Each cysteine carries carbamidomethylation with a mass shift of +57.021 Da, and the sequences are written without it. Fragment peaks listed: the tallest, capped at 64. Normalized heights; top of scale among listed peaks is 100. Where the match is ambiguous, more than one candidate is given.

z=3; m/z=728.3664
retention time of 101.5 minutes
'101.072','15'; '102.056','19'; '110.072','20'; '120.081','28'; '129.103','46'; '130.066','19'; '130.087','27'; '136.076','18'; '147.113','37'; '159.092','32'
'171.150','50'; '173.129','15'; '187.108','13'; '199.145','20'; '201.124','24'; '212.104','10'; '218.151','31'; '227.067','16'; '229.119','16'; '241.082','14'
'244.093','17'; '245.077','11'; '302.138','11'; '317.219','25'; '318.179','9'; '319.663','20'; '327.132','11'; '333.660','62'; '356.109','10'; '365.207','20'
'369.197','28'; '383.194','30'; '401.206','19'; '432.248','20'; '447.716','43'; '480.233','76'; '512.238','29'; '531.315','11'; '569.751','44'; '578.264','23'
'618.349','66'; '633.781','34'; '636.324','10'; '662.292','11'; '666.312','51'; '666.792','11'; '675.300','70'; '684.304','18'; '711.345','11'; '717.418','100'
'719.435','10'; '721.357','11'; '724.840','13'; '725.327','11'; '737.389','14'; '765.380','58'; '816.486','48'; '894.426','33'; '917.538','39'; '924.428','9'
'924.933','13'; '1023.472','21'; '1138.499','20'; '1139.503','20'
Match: RAHDWVEEDQTVVSVDVAK [near certain]
Modified residues: none | Molecular formula: C94H147N27O33 | Theoretical neutral mass: 2182.0655 Da | Bonds covered: 16 of 18 | From protein: Protein NOXP20 (FAM114A1, Q8IWE2) | Location: 391-409 | Organism: Homo sapiens
What each peak is: 101.072 immonium Q; 102.056 immonium E; 110.072 immonium H; 129.103 y1-H2O; 130.087 y1-NH3; 147.113 y1; 159.092 immonium W; 171.150 VV-CO internal; 187.108 VS internal; 199.145 VV internal; 201.124 y2-NH3; 218.151 y2; 227.067 ED-H2O internal; 229.119 VE internal; 244.093 DQ internal; 245.077 ED internal; 302.138 SVD internal; 317.219 y3; 333.660 b5^2; 365.207 b3; 383.194 b6^2; 401.206 VSVD internal; 432.248 y4; 447.716 b7^2; 480.233 b4; 512.238 b8^2; 531.315 y5; 569.751 b9^2; 618.349 y6; 633.781 b10^2; 666.312 b5; 675.300 b11-H2O^2; 684.304 b11^2; 717.418 y7; 724.840 b12-H2O^2; 725.327 b12-NH3^2; 737.389 a6; 765.380 b6; 816.486 y8; 894.426 b7; 917.538 y9; 924.933 b16-H2O^2; 1023.472 b8; 1138.499 b9; 1139.503 b9 13C

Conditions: Sample species: Homo sapiens. Conditions of this sample: method: Q Exactive, LC-MS/MS. Protease for the digest: trypsin. Frag. method: HCD.